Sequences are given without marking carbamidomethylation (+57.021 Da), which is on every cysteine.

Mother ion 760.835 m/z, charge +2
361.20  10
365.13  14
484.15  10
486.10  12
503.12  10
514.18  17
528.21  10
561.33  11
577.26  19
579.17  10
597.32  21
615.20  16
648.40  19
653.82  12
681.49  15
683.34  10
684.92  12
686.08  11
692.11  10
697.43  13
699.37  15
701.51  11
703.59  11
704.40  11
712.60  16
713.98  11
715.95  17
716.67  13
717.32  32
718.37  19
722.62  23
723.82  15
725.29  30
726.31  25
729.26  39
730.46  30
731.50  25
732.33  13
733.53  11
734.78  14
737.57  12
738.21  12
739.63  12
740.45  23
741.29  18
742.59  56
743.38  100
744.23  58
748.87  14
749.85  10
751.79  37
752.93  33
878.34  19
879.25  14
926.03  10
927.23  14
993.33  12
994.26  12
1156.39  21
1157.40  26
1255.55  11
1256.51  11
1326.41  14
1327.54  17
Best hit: HGAVYDTCGPGCVK
Confidence: 99%
Monoisotopic mass: 1519.6548 Da
Cleavages seen: 5 of 13
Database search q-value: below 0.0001
Observed mass: 1519.655 Da
Residues the ladder does not order: H1-G2, T7-K14
Assignments: precursor-H2O++ at 751.79, y10 at 1156.39, y8 at 878.34, a6 at 615.20, y12 at 1326.41, b4 at 365.13, y9 at 993.33, y11 at 1255.55, b5 at 528.21

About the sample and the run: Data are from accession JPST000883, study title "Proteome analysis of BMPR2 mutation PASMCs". Sample organism: Mus musculus. Sample conditions: material: pulmonary artery smooth muscle cells; genotype: BMPR2 mutant, PERK conditional knockout; treatment: hypoxia. The peptides result from digestion with trypsin. Instrument: Orbitrap Fusion ETD. Low-resolution MS/MS; allow 0.5 m/z on fragment masses.